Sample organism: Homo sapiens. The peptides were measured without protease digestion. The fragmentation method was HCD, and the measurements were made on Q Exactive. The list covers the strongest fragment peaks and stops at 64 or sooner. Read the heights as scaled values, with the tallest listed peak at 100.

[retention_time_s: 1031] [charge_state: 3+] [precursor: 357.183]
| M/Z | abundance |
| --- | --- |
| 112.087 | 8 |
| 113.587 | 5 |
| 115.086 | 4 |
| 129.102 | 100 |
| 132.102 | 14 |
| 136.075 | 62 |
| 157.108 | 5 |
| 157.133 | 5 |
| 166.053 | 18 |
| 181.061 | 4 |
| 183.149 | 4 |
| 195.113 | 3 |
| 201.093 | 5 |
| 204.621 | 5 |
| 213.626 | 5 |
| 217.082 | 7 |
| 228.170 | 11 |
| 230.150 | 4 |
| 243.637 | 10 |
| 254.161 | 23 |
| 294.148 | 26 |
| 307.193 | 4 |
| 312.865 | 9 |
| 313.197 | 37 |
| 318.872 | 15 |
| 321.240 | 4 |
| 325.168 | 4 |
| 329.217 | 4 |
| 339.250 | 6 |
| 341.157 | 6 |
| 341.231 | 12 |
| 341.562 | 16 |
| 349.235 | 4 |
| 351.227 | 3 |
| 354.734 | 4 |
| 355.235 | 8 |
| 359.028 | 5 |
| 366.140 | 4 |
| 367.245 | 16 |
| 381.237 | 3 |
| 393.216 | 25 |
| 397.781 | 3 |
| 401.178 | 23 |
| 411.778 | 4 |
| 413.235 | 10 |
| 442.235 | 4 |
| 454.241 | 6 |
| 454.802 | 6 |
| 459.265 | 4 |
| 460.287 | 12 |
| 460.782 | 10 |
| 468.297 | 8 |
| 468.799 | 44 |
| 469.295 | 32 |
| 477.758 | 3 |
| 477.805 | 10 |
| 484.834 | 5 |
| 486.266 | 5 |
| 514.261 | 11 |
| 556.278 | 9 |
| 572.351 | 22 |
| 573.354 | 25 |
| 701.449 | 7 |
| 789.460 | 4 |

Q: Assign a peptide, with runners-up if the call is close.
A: DERIYVKM[Oxidation], secure

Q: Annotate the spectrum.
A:
mz,ion
112.09,immonium R-NH3
136.08,immonium Y
166.05,y1
201.09,b3^2+
217.08,a2
230.15,y2-CH4SO
294.15,y2
329.22,y3-CH4SO
381.24,y6-CH4SO^2+
393.22,y3
401.18,b3
413.24,y6^2+
477.76,y7^2+
486.27,a4
514.26,b4
556.28,y4